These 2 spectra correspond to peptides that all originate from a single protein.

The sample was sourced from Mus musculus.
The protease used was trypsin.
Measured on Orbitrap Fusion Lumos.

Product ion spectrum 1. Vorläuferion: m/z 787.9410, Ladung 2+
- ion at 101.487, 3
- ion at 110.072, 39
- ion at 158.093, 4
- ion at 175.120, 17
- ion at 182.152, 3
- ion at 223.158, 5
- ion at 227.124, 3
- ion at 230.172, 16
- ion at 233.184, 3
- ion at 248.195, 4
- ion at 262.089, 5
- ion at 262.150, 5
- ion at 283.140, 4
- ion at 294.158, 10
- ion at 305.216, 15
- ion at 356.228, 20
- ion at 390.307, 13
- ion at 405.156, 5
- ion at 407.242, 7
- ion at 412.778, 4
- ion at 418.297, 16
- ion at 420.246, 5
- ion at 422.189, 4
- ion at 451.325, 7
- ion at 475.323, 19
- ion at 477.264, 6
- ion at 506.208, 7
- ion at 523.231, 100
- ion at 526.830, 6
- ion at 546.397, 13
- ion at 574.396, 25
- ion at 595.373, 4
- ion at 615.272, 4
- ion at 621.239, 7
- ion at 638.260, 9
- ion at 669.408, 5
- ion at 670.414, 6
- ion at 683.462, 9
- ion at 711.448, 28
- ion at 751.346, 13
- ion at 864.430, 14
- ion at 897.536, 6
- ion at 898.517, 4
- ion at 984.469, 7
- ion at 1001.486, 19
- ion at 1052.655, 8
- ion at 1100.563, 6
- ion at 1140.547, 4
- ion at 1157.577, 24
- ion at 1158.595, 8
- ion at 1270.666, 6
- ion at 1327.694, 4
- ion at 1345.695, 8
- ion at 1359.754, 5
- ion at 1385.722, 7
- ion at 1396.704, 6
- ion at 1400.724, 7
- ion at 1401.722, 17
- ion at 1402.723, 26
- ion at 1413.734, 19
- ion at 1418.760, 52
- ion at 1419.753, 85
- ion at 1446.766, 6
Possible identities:
#1 (tmtpro)-LGVHILDTC(cam)SR (0.99)
Identified fragments:
523.231  y(4)
110.072  immonium H
711.448  b(4)
574.396  b(3)
1157.577  y(10)
475.323  b(2)
1001.486  y(8)
175.120  y(1)
418.297  b(1)
305.216  cleaved tag
864.430  y(7)
390.307  a(1)
751.346  y(6)
546.397  a(3)
294.158  int GVH
638.260  y(5)
1052.655  b(7)
984.469  y(8)-NH3
506.208  y(4)-NH3
407.242  int GVHI
621.239  y(5)-NH3
1100.563  y(9)
526.830  b(7)(2+)
405.156  y(3)-NH3
262.150  y(2)
262.089  int TC(cam)
412.778  b(5)(2+)
422.189  y(3)
1140.547  y(10)-NH3
158.093  y(1)-NH3

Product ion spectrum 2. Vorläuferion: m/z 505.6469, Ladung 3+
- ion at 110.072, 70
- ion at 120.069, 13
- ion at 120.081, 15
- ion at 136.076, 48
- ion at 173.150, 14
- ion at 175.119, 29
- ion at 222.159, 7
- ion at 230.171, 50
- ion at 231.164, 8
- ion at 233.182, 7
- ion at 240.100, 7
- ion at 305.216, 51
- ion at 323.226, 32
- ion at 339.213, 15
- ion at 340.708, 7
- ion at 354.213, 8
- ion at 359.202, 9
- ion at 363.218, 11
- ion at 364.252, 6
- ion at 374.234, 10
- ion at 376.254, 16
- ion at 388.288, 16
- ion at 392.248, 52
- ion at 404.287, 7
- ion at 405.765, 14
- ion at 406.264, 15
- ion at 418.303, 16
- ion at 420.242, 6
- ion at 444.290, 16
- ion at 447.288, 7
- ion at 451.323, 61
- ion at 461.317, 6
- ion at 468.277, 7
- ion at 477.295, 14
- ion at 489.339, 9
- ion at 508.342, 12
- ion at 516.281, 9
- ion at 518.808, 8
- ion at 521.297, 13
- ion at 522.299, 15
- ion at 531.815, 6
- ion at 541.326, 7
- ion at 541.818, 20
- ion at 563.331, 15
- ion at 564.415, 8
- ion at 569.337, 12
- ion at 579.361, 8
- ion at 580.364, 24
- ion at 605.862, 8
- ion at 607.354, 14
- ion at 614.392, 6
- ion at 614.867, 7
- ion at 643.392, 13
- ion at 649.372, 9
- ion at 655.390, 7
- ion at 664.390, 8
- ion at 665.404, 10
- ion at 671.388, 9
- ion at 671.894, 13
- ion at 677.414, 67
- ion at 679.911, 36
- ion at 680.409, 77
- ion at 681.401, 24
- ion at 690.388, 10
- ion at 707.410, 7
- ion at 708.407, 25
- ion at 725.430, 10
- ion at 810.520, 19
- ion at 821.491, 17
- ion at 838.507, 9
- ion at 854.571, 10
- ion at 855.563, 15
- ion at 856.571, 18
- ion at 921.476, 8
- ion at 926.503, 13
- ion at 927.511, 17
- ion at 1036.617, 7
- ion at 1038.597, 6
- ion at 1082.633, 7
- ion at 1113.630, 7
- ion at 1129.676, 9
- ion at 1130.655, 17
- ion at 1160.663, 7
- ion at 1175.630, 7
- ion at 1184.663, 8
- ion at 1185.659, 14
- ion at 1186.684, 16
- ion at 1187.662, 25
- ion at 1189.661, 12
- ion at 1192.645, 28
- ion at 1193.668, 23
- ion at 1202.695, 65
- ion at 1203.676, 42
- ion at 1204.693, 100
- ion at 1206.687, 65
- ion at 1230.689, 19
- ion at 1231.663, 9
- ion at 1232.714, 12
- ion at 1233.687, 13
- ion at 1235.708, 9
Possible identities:
#1 (tmtpro)-RYTLPEK(tmtpro) (0.90)
Identified fragments:
677.414  y(3)
451.323  y(1)
305.216  cleaved tag
136.076  immonium Y
708.407  b(3)-NH3
580.364  y(2)
810.520  a(4)
821.491  b(4)-NH3
339.213  y(3)(2+)
563.331  y(2)-NH3
607.354  b(2)-NH3
363.218  b(3)(2+)
725.430  b(3)
838.507  b(4)
518.808  y(6)-H2O(2+)
354.213  b(3)-H2O(2+)
231.164  b(1)(2+)
1036.617  y(6)-H2O
468.277  b(5)(2+)
707.410  b(3)-H2O
461.317  b(1)

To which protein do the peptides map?
Metabotropic glutamate receptor 3 (Grm3, Q9QYS2).

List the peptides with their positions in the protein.
LGVHILDTCSR (91-101), RYTLPEK (716-722).

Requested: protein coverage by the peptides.
Coverage = 18/879 residues = 2%.